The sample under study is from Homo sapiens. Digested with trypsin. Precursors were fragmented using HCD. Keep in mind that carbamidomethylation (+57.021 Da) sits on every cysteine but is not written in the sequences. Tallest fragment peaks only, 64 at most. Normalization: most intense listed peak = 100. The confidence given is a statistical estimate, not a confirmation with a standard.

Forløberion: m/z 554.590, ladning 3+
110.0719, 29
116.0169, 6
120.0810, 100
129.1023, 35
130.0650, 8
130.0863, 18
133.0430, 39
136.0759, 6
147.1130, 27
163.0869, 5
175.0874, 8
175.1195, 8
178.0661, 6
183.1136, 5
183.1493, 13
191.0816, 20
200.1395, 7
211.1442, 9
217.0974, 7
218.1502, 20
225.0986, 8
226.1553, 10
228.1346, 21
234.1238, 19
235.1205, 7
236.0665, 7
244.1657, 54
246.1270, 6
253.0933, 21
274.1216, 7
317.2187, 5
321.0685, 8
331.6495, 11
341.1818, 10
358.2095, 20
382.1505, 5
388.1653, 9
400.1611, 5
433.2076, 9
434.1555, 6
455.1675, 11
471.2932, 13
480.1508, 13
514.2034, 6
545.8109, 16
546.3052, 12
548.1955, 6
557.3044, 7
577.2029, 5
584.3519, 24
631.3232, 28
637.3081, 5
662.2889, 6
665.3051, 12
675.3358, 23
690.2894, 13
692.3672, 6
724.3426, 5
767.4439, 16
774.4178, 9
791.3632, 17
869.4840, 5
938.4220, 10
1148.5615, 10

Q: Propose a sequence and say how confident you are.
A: NFDHPIFCCLNPK
Confidence: 0.99

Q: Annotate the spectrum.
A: y1 (147.1130), y2 (244.1657), y3 (358.2095), y4 (471.2932), y5 (631.3232), y7 (938.4220), y9 (1148.5615), b4 (514.2034), b6 (724.3426), y1-H2O (129.1023), y1-NH3 (130.0863), y2-H2O (226.1553), y3-NH3 (341.1818), a2 (234.1238), internal-PI-CO (183.1493), internal-LN-CO (200.1395), internal-PI (211.1442), internal-DH-CO (225.0986), internal-LN (228.1346), internal-HP (235.1205), internal-CL-CO (246.1270), internal-DH (253.0933), internal-CL (274.1216), internal-CC (321.0685), internal-CLN (388.1653), internal-FDH (400.1611), internal-CCL (434.1555), internal-CCLN (548.1955), internal-PIFCCL (791.3632), imm. H (110.0719), imm. F (120.0810), imm. C(cam) (133.0430)

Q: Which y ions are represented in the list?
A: y1, y2, y3, y4, y5, y7 and y9.

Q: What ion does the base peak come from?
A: m/z 120.0810 is due to imm. F, that is, the immonium ion of phenylalanine.

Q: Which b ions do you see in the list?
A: b4 and b6.